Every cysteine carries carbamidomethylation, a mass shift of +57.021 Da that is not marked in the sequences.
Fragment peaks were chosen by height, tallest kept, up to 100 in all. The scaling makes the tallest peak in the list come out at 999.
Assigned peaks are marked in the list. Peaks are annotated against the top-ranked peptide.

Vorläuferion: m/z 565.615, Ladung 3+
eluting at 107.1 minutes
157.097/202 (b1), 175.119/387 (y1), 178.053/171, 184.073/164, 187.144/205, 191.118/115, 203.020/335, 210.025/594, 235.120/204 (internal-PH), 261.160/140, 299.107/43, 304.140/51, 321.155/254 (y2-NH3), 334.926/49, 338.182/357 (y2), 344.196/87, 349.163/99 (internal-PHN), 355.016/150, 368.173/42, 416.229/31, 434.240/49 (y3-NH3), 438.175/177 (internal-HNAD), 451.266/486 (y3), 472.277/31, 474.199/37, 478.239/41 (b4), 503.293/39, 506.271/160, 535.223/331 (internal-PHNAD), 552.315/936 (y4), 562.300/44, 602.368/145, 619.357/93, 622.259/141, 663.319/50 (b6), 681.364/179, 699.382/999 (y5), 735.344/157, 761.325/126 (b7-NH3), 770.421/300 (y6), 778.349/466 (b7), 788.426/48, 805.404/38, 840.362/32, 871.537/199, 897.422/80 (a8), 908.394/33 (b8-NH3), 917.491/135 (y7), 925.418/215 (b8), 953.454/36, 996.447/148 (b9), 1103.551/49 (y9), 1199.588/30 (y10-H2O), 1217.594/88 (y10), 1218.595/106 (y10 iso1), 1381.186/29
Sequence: [Carbamyl]-LSPHNADFAFTLYR 90%
Calculated mass: 1693.8213 Da | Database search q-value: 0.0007 | Neutral mass: 1693.823 Da | Residues whose order the peaks leave open: S2-H4

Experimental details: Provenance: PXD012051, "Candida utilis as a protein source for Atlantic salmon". Taxon: Salmo salar. Experimental condition: material: blood plasma. Proteolysis: trypsin. Instrument of acquisition: Q Exactive.